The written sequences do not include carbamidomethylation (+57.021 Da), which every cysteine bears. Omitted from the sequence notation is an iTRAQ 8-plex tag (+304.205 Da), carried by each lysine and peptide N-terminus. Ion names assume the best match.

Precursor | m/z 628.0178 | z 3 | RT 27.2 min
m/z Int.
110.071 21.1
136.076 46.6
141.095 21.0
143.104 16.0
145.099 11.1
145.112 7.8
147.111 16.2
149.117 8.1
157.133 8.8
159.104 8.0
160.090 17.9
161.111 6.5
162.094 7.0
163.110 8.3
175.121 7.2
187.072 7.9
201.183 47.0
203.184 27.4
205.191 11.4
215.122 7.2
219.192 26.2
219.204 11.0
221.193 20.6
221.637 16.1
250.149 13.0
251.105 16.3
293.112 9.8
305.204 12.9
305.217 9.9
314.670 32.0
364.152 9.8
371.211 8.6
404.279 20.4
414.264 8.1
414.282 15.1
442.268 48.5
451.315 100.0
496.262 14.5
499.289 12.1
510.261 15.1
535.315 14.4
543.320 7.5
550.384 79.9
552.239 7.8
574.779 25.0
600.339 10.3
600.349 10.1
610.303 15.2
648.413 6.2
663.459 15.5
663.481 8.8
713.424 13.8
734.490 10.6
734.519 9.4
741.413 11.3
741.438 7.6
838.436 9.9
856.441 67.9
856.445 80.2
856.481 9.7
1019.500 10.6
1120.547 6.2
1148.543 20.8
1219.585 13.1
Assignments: 451.315 = y1; 550.384 = y2; 663.481 = y3; 734.519 = y4; 442.268 = b1; 221.637 = b1(2+); 499.289 = b2; 250.149 = b2(2+); 314.670 = b3(2+); 741.413 = b4; 371.211 = b4(2+); 856.445 = b5; 1019.500 = b6; 510.261 = b6(2+); 1148.543 = b7; 574.779 = b7(2+); 1219.585 = b8; 610.303 = b8(2+); 838.436 = b5-H2O; 414.282 = a1; 600.339 = a3; 713.424 = a4; 1120.547 = a7; 187.072 = internal GE; 293.112 = internal YE; 364.152 = internal YEA; 110.071 = imm H; 136.076 = imm Y
Candidate peptides:
1) HGEIDYEAIVK 0.99
Modified residues: only the fixed ones
Calculated mass: 1881.0457 Da
Matched intensity: 56%
Bonds covered: 10 of 10
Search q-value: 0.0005
Protein match: 26S proteasome regulatory subunit 10B (Psmc6, P62334)
Location: 323-333
Taxon: Mus musculus
Order not shown by the fragments: none

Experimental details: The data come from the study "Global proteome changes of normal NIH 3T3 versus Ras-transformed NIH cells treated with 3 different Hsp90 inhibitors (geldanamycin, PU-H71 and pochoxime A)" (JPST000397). Species: Mus musculus. Recorded for this sample: material: cultured fibroblast cells; time: 24 h treatment; medium: DMEM with 10% fetal bovine serum; mixed in run: normal NIH-3T3 and Ras-transformed NIH-3T3 cells treated with vehicle (DMSO), geldanamycin, PU-H71 or pochoxime A. Enzymatic digestion was performed using trypsin. Spectra from TripleTOF 5600.